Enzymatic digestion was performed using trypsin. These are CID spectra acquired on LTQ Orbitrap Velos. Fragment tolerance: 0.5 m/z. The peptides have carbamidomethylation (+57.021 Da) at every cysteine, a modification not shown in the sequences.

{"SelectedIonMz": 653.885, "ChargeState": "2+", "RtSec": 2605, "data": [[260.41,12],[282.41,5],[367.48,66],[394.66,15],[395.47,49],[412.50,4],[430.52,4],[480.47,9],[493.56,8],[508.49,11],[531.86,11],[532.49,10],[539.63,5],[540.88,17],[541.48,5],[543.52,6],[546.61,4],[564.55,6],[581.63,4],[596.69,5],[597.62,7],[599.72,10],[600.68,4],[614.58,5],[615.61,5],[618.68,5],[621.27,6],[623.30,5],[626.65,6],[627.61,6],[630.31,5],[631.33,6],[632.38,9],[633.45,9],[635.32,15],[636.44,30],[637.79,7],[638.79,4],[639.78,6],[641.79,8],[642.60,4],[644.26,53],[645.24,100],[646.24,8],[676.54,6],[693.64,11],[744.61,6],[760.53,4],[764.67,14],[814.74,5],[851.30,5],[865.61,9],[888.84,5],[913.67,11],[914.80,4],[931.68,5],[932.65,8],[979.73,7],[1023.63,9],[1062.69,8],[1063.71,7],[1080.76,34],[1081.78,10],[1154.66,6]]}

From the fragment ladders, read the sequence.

The 2+ precursor ion, m/z 653.885, has neutral mass 1305.755 Da.

For the y series, read from the C-terminus and start from water plus a proton (19.018):
y? 493.56: +474.54 = unidentified residues
y? 564.55: +70.99 = A
y? 693.64: +129.09 = E
y? 764.67: +71.03 = A
y? 865.61: +100.94 = T
y? 979.73: +114.12 = N
y? 1080.76: +101.03 = T
From the end of the y ladder to the whole peptide (MH+): 226.00 = a gap (could be E + P, or L/I + L/I, in either order)

b ladder (N-terminus first), start = proton (1.007):
b? 543.52: +542.51 = unidentified residues
b? 614.58: +71.06 = A
b? 913.67: +299.09 = a gap (could be L/I + W, in either order)
b? 1154.66: +240.99 = a gap (could be K/Q + L/I, in either order)
How far from the last b ion to MH+ minus water? 134.09 = unidentified residues

The complement of y 493.56 lies 99.46 from b 913.67: V

Sequence with mass gaps: [226.00 Da]TNTAEAV[240.99 Da][134.09 Da].

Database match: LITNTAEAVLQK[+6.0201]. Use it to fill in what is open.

LI weighs 226.168, for the gap of 226.00.
LQ weighs 241.143, for the gap of 240.99.
K[+6.0201] weighs 134.115, for the gap of 134.09.
Calculated mass 1305.760 Da; observed 1305.755 Da.

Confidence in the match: very strong
Ion assignments:
493.56 y4
540.88 y10(2+)
543.52 b5
546.61 y5-H2O
564.55 y5
614.58 b6
645.24 prec-H2O(2+)
676.54 y6-NH3
693.64 y6
764.67 y7
865.61 y8
913.67 b9
914.80 b9 iso1
979.73 y9
1062.69 y10-H2O
1080.76 y10
1081.78 y10 iso1
1154.66 b11